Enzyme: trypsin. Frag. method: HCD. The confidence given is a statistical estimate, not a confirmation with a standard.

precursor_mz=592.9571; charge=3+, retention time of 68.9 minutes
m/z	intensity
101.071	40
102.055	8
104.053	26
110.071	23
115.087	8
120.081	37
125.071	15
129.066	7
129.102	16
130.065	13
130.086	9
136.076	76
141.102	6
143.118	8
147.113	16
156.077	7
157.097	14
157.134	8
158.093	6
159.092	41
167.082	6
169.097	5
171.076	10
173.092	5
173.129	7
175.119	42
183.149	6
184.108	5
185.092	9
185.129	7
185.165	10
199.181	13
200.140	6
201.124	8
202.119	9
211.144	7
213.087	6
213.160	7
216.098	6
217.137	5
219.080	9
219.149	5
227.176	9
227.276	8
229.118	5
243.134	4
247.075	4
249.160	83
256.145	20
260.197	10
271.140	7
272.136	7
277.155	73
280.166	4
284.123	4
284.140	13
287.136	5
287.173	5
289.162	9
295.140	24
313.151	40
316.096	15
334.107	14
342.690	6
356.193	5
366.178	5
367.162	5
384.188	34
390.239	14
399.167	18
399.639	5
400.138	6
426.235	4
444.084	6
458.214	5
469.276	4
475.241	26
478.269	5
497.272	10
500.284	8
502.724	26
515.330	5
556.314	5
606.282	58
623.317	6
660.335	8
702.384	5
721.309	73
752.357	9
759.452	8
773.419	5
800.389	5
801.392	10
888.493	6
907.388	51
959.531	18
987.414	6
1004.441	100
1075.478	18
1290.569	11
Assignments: immonium Q (101.071), immonium M (104.053), immonium Y (136.076), int AP-CO (141.102), int PS-CO (157.097), y1-NH3 (158.093), immonium W (159.092), int PS-H2O (167.082), int AP (169.097), y1 (175.119), int IP-CO (183.149), int PS (185.092), int IP (211.144), int SQ (216.098), int DM-CO (219.080), int DM (247.075), a2 (249.160), int PW-CO (256.145), y2-NH3 (272.136), b2 (277.155), int PW (284.140), int SQA (287.136), y2 (289.162), int PSQ-H2O (295.140), int PSQ (313.151), int PSQA (384.188), b3 (390.239), int PWD (399.167), int IPSQ (426.235), y3-NH3 (458.214), b4-H2O (469.276), y3 (475.241), y7++ (502.724), b5-H2O (556.314), y4 (606.282), b6 (702.384), y5 (721.309), b7 (773.419), y6 (907.388), y7-NH3 (987.414), y7 (1004.441), y8 (1075.478), y10 (1290.569)
Proposed sequence: LYIPSQAPWDMWNR 99%
Mods: none | Elemental formula: C83H117N21O21S | Error: +2.3 ppm | Cleavages seen: 11 of 13 | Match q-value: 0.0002 | Neutral mass: 1775.849 Da